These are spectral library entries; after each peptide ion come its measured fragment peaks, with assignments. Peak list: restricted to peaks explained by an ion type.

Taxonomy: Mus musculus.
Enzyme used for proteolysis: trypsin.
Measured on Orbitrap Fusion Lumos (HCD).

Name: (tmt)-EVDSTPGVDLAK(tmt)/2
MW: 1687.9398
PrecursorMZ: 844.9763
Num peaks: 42
155.081 3 internal PG
201.123 5 internal DL-CO
215.102 2 internal VD
229.118 2 internal DL
230.170 100 tag ion
254.149 5 internal PGV
331.217 29 a1
359.212 69 b1
359.248 3 y1-NH3
369.177 20 internal PGVD
376.275 49 y1
430.285 14 a2
447.312 34 y2
458.281 22 b2
482.261 8 internal PGVDL
553.301 5 internal PGVDLA
560.396 54 y3
573.307 95 b3
632.342 9 a4
642.329 8 b4-H2O
660.339 44 b4
675.423 22 y4
733.391 26 a5
743.375 13 b5-H2O
761.386 41 b5
774.492 5 y5
831.512 7 y6
835.972 4 prec-H2O^2
858.445 2 b6
910.557 3 y7-H2O
915.461 11 b7
928.565 77 y7
986.531 4 a8
1014.529 7 b8
1029.609 8 y8
1111.538 3 b9-H2O
1116.645 17 y9
1129.556 27 b9
1231.669 7 y10
1242.641 7 b10
1313.674 3 b11
1330.733 7 y11
Estimated probability: 99%

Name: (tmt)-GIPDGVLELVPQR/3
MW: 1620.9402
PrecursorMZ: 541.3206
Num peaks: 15
175.119 16 y1
200.619 12 y3^2
230.170 60 tag ion
372.280 18 a2
383.203 32 y3-NH3
400.231 61 y3
400.275 64 b2
499.298 34 y4
612.351 23 b4
612.387 51 y5
669.376 100 b5
740.449 29 a6
741.426 41 y6
768.445 90 b6
854.508 29 y7
Estimated probability: 98%

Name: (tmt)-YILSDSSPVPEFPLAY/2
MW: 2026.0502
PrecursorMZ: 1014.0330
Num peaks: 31
120.081 18 imm. F
136.076 12 imm. Y
182.081 18 y1
230.170 76 tag ion
253.118 17 y2
282.181 33 internal PLA
294.181 6 internal PVP
365.238 27 a1
374.171 35 internal PEF
393.233 98 b1
463.255 19 y4
471.224 9 internal PEFP
478.322 14 a2
506.317 90 b2
591.404 7 a3
619.401 52 b3
706.432 25 b4
821.459 100 b5
880.496 12 a6
890.483 11 b6-H2O
908.494 45 b6
967.530 25 a7
977.512 52 b7-H2O
995.524 44 b7
996.524 46 b7 M+1
1074.566 8 b8-H2O
1092.575 7 b8
1093.576 9 b8 M+1
1163.648 12 a9
1164.652 17 a9 M+1
1191.642 17 b9
Estimated probability: 99%